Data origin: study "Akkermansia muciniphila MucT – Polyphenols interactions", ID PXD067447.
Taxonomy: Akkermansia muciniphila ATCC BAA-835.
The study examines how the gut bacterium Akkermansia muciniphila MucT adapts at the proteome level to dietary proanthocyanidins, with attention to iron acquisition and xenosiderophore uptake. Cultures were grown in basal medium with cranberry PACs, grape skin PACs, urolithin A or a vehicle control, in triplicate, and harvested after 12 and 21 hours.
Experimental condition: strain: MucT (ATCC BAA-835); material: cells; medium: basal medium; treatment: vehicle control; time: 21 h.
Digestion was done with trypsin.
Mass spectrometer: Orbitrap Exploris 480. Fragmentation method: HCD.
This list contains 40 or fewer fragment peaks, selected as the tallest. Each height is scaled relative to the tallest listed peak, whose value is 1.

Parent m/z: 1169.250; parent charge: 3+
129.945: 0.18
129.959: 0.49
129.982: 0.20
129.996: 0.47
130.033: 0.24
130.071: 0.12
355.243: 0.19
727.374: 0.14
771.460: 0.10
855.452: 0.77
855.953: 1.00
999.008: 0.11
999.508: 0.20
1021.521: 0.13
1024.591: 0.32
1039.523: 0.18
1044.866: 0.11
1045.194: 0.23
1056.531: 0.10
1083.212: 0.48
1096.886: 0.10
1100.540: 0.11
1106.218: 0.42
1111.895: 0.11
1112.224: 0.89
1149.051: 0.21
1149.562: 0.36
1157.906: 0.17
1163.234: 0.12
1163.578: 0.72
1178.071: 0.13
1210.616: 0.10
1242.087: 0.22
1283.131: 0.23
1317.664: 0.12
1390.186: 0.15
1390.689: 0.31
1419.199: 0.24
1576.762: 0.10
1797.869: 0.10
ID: VVRPVTEKDREVWDTGENGEGPLSQGPKANSPG
Chance of being right: 60%
Runners-up: n/a
Measured neutral mass: 3504.728 Da
Interpreted peaks: 355.24 (b3), 727.37 (y8), 855.45 (b14^2+), 855.95 (b14^2+ isotope), 999.01 (b17^2+), 999.51 (b17^2+ isotope), 1149.05 (b20^2+), 1149.56 (b20^2+ isotope), 1163.23 (precursor-18^3+), 1163.58 (precursor-17^3+), 1390.19 (b25^2+), 1390.69 (b25^2+ isotope)